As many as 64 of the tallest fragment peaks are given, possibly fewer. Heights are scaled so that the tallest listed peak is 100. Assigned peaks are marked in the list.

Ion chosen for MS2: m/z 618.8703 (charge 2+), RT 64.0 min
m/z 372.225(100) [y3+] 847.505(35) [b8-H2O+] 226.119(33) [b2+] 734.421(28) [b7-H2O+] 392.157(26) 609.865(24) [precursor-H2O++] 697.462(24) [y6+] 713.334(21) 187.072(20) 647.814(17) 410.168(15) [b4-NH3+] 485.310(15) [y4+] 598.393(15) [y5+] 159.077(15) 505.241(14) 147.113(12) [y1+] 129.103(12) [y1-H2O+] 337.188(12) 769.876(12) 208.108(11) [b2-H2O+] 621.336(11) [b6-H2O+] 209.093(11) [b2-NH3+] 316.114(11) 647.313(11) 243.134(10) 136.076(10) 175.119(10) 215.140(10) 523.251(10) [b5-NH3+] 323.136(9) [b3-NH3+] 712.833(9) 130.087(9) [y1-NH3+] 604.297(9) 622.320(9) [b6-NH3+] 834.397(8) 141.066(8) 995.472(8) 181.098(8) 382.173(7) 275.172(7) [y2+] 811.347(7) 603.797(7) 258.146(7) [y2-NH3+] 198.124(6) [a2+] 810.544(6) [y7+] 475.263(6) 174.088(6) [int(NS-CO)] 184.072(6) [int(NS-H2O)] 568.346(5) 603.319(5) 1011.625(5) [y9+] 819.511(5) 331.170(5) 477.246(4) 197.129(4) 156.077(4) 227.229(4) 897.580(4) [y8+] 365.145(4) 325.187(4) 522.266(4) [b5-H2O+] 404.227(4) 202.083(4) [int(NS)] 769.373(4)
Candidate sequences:
* QPNSLVLLPQK - near certain
Error: +1.8 ppm
Cleavages seen: 9 of 10
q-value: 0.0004
Source protein: Uncharacterized protein si:dkey-88l16.3 isoform X1 (si:dkey-88l16.3, A0AC58GLH5)
Position in protein: 3198-3208
Species: Danio rerio
Observed mass: 1235.726 Da
Order not fixed by the main ion series: Q1-P2

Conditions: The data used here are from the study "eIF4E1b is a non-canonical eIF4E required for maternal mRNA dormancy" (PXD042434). Organism of origin: Danio rerio. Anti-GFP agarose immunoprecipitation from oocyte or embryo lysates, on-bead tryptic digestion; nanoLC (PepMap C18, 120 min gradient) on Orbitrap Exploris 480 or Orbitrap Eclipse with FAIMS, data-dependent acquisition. The enzyme used for digestion was trypsin. Fragmentation | HCD.